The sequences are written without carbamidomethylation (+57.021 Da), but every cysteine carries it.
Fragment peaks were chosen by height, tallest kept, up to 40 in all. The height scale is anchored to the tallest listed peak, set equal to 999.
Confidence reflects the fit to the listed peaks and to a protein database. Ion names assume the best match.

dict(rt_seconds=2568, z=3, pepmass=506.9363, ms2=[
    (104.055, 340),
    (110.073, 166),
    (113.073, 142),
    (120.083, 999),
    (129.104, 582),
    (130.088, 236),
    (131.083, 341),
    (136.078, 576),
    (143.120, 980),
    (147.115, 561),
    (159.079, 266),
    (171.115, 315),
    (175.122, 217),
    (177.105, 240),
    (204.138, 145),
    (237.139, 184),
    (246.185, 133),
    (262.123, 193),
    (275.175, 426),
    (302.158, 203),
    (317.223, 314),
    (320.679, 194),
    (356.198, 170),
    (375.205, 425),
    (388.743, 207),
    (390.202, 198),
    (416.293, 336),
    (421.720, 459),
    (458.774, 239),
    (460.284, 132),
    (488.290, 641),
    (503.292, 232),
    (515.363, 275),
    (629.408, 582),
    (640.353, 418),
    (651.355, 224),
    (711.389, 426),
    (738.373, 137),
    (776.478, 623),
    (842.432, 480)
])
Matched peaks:
y1 +R	175.122
y3 +AE	375.205
y4 +L	488.290
y5 +Y	651.355
imm(M)	104.055
imm(H)	110.073
imm(Y)	136.078
Sequences that fit:
1. VHLMTANTYLAER (90%)
Formula: C66H107N19O20S | Error: +13.8 ppm | Explained intensity: 19% | Bond coverage: 4 of 12 | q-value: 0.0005 | From protein: Protein translocase subunit SecA (secA, A0A2X0Q177) | Position in protein: 119-131 | Protein's organism: Brochothrix thermosphacta | Stretches of unproven order: V1-T8, A11-E12

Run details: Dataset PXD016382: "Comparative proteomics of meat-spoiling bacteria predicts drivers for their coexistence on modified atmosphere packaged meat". Sample details: material: bacterial cells; medium: meat simulation medium; time: exponential growth phase. Peptides were produced with trypsin as the protease. Instrument used: Q Exactive HF-X. Fragmentation used: HCD.